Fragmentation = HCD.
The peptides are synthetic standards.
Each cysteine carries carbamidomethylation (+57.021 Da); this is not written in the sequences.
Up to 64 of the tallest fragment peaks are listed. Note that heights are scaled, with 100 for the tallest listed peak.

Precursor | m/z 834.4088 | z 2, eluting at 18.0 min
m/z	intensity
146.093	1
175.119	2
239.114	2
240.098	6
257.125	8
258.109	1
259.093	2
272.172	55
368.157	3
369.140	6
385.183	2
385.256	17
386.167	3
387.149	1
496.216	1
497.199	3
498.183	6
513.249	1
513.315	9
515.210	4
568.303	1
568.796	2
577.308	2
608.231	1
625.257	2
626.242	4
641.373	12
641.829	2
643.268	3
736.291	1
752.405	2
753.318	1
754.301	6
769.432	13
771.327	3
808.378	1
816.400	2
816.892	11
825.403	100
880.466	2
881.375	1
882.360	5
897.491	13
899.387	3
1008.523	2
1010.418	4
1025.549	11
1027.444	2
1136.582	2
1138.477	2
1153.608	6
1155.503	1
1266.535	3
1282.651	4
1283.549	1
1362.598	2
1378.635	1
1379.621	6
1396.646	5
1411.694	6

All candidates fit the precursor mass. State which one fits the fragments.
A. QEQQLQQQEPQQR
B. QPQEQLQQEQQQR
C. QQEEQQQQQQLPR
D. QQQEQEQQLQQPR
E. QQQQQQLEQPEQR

C
Per candidate, the matched b and y ions number 5 for A, 2 for B, 22 for C, 12 for D and 5 for E.

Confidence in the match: 0.99
Assignments: 825.403 precursor-18^2, 272.172 y2, 385.256 y3, 897.491 y7, 769.432 y6, 641.373 y5, 1025.549 y8, 513.315 y4, 257.125 b2, 1153.608 y9, 369.140 b3-17, 240.098 b2-17, 1411.694 y11, 1379.621 b11-17, 498.183 b4-17, 754.301 b6-17, 882.360 b7-17, 1396.646 b11, 1282.651 y10, 626.242 b5-17, 515.210 b4, 1010.418 b8-17, 1266.535 b10-17, 386.167 b3, 643.268 b5, 368.157 b3-18, 771.327 b6, 497.199 b4-18, 899.387 b7, 577.308 y9^2, 1138.477 b9-17, 880.466 y7-17, 1008.523 y8-17, 175.119 y1, 259.093 int EE, 1027.444 b8, 385.183 int QQQ, 752.405 y6-17, 239.114 b2-18, 625.257 b5-18, 641.829 y10^2, 1136.582 y9-17, 568.796 y9-17^2, 387.149 int QEE, 1155.503 b9, 753.318 b6-18, 881.375 b7-18, 258.109 int QE, 1378.635 b11-18